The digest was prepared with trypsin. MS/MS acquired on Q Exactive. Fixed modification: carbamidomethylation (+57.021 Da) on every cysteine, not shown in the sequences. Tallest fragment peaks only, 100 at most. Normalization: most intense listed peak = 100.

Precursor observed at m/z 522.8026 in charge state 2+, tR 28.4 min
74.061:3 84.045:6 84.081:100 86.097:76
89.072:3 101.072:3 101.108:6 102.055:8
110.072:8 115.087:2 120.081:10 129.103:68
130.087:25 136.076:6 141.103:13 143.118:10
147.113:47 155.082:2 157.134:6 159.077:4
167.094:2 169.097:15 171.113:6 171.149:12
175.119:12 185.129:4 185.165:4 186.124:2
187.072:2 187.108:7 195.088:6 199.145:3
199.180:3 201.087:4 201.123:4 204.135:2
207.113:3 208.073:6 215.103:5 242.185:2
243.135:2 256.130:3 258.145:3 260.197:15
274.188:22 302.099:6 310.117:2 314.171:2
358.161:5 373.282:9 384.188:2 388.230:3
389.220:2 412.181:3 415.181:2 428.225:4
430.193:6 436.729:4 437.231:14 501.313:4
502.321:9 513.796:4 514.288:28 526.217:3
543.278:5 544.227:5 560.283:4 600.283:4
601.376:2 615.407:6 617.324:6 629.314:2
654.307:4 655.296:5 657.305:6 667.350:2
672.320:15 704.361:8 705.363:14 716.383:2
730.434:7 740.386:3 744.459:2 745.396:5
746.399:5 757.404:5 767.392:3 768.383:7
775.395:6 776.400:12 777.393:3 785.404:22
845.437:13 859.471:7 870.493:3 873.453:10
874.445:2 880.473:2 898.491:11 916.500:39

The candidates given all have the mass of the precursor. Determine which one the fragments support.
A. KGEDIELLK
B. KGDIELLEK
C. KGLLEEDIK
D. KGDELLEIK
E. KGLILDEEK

(A)

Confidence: 99%
Annotation:
mz,ion
147.11,y1 +K
260.20,y2 +L
373.28,y3 +L
502.32,y4 +E
615.41,y5 +I
730.43,y6 +D
859.47,y7 +E
916.50,y8 +G
186.12,b2 +KG
430.19,b4 +ED
543.28,b5 +I
672.32,b6 +E
785.40,b7 +L
898.49,b8 +L
129.10,y1-H2O
130.09,y1-NH3
242.19,y2-H2O
169.10,b2-NH3
412.18,b4-H2O
654.31,b6-H2O
655.30,b6-NH3
767.39,b7-H2O
768.38,b7-NH3
880.47,b8-H2O
101.11,a1
757.40,a7
870.49,a8
513.80,parent-H2O++
514.29,parent-NH3++
159.08,internal GE-CO
187.07,internal GE
243.14,internal IE
302.10,internal GED
358.16,internal EDI
415.18,internal GEDI
84.05,immonium E-H2O
84.08,immonium K-NH3
86.10,immonium L/I
102.06,immonium E